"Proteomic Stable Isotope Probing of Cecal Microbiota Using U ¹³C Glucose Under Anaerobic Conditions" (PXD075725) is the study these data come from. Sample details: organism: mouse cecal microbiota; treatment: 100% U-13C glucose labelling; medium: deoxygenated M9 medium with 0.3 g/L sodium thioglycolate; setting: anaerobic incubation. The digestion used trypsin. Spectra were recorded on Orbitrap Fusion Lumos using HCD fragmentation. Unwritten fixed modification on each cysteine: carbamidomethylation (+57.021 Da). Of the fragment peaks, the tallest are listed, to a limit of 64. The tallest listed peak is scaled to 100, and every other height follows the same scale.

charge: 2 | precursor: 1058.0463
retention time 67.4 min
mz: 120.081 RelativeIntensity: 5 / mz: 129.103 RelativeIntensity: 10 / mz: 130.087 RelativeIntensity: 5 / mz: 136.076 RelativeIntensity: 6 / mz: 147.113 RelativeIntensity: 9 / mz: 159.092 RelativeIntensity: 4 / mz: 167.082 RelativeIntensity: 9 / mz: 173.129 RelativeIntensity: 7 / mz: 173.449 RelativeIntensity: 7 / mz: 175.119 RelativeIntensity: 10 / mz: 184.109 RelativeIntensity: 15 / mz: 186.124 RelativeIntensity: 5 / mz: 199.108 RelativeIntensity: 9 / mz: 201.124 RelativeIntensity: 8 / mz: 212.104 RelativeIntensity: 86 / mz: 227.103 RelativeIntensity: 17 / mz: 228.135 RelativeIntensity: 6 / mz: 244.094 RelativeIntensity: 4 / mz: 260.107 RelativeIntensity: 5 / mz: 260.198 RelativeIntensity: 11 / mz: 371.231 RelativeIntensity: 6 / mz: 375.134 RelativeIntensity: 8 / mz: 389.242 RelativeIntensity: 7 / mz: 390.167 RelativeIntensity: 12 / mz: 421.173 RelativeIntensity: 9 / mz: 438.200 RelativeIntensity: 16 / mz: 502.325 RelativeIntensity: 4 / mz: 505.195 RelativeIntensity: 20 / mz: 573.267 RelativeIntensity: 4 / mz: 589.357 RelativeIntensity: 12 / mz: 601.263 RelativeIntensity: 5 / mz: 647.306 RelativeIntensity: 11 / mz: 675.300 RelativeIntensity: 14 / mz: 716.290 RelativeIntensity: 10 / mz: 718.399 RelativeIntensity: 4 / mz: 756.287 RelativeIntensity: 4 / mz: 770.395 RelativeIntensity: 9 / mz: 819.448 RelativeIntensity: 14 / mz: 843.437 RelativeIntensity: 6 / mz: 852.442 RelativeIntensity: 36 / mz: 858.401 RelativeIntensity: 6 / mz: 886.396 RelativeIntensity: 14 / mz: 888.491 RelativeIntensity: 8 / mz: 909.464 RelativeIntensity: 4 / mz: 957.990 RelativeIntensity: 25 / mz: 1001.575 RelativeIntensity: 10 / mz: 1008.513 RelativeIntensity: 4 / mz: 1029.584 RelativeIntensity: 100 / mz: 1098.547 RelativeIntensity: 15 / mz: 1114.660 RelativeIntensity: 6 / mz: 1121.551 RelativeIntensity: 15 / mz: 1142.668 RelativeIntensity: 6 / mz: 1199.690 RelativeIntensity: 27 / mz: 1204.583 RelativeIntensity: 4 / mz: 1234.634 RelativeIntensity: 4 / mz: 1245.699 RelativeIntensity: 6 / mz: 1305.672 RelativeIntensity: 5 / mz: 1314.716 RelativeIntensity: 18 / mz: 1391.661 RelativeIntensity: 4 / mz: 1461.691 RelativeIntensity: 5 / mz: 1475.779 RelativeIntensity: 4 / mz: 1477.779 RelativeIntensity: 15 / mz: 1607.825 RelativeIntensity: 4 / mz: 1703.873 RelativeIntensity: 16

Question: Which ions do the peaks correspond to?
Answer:
| m/z | ion |
|---|---|
| 129.10 | y_1-H2O |
| 130.09 | y_1-NH3 |
| 136.08 | immonium Y |
| 147.11 | y_1 |
| 173.13 | a_2 |
| 184.11 | int. PN-CO |
| 199.11 | int. TP |
| 201.12 | b_2 |
| 212.10 | int. PN |
| 227.10 | int. PE |
| 260.20 | y_2 |
| 371.23 | y_3-H2O |
| 389.24 | y_3 |
| 390.17 | int. PEY |
| 438.20 | int. PNPE |
| 502.33 | y_4 |
| 505.20 | int. PEYD |
| 589.36 | y_5 |
| 601.26 | int. PNPEY |
| 675.30 | int. PEYDGL |
| 716.29 | int. PNPEYD |
| 718.40 | y_6 |
| 819.45 | y_7 |
| 843.44 | y_15-H2O^2 |
| 852.44 | y_15^2 |
| 909.46 | y_16^2 |
| 957.99 | y_17^2 |
| 1008.51 | y_18^2 |
| 1029.58 | y_9 |
| 1142.67 | y_10 |
| 1199.69 | y_11 |
| 1314.72 | y_12 |
| 1477.78 | y_13 |
| 1703.87 | y_15 |

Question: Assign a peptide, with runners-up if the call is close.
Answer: VTPNPEYDGLPITESIELK (confidence 0.99)